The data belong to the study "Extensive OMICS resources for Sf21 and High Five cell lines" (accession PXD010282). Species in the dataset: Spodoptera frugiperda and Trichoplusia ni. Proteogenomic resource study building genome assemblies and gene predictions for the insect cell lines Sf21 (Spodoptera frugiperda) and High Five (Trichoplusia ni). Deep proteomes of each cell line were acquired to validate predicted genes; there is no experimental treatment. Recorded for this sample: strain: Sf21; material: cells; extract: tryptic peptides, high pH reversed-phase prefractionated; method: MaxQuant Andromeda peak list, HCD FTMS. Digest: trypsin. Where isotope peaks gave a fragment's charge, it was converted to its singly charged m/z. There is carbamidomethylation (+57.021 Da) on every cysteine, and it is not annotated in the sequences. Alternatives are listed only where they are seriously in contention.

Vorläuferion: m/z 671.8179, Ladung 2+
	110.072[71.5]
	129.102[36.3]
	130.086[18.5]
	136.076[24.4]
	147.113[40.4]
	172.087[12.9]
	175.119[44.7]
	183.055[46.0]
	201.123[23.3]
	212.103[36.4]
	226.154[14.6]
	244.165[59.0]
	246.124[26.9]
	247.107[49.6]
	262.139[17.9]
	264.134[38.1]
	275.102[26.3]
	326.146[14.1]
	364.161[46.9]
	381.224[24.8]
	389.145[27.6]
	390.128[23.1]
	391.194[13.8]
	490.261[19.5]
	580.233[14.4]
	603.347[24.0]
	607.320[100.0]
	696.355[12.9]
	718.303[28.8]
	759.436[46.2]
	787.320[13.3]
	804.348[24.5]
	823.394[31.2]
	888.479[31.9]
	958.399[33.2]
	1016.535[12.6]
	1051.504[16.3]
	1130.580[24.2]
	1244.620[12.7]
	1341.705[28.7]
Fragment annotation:
147.113,y1 +K
244.165,y2 +P
381.224,y3 +H
607.320,y5 +PE
823.394,y7 +TD
1051.504,y9 +DI
129.102,y1-H2O
130.086,y1-NH3
226.154,y2-H2O
275.102,b2-NH3
389.145,b3-H2O
390.128,b3-NH3
718.303,b6-H2O
264.134,a2
364.161,internal PEH
110.072,immonium H
136.076,immonium Y
Sequences that fit:
1. QYDITDPEHPK (0.99)
Chemical formula: C59H87N15O21; Mass error: +0.9 ppm; Share of listed intensity explained: 52%; Backbone bonds with an ion: 6 of 10; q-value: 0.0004; Precursor neutral mass: 1341.621 Da; Order taken from the database: Q1-Y2, D3-I4, T5-D6, P7-E8